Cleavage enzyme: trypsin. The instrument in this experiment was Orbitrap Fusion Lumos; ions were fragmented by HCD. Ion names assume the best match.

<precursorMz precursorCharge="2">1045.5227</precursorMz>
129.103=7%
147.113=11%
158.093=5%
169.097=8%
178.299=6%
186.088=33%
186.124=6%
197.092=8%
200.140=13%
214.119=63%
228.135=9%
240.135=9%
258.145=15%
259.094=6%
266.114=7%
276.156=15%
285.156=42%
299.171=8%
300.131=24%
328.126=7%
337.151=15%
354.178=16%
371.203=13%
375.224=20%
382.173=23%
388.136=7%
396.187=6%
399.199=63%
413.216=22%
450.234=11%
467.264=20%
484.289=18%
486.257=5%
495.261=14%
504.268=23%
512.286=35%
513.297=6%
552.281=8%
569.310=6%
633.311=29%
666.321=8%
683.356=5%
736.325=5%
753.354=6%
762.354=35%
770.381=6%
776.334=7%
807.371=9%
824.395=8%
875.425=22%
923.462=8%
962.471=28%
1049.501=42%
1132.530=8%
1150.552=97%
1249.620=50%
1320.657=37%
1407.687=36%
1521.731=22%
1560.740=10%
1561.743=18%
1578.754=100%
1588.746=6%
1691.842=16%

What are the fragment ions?
147.113 (y1 +K) | 276.156 (y2 +E) | 375.224 (y3 +V) | 504.268 (y4 +E) | 633.311 (y5 +E) | 762.354 (y6 +E) | 962.471 (y8 +SI) | 1049.501 (y9 +S) | 1150.552 (y10 +T) | 1249.620 (y11 +V) | 1320.657 (y12 +A) | 1407.687 (y13 +S) | 1521.731 (y14 +N) | 1578.754 (y15 +G) | 1691.842 (y16 +I) | 214.119 (b2 +VN) | 285.156 (b3 +A) | 399.199 (b4 +N) | 512.286 (b5 +I) | 569.310 (b6 +G) | 683.356 (b7 +N) | 770.381 (b8 +S) | 129.103 (y1-H2O) | 258.145 (y2-H2O) | 486.257 (y4-H2O) | 1132.530 (y10-H2O) | 1560.740 (y15-H2O) | 197.092 (b2-NH3) | 382.173 (b4-NH3) | 495.261 (b5-NH3) | 552.281 (b6-NH3) | 666.321 (b7-NH3) | 753.354 (b8-NH3) | 824.395 (b9-NH3) | 923.462 (b10-NH3) | 186.124 (a2) | 371.203 (a4) | 484.289 (a5) | 158.093 (int. NA-CO) | 186.088 (int. NA) | 200.140 (int. NI-CO) | 228.135 (int. NI) | 259.094 (int. EE) | 299.171 (int. ANI) | 300.131 (int. NAN) | 388.136 (int. EEE) | 413.216 (int. NANI) | 1561.743 (y15-H2O iso1)

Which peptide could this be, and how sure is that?
VNANIGNSAVTSSIEEEVEK 0.99

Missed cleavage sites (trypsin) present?
No missed cleavages.

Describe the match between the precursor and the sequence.
Against the calculated m/z of 1045.5160, the error is +6.4 ppm.

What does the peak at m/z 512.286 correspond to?
The ion observed at m/z 512.286 is b5. It represents the first 5 residues (VNANI), charge 1+.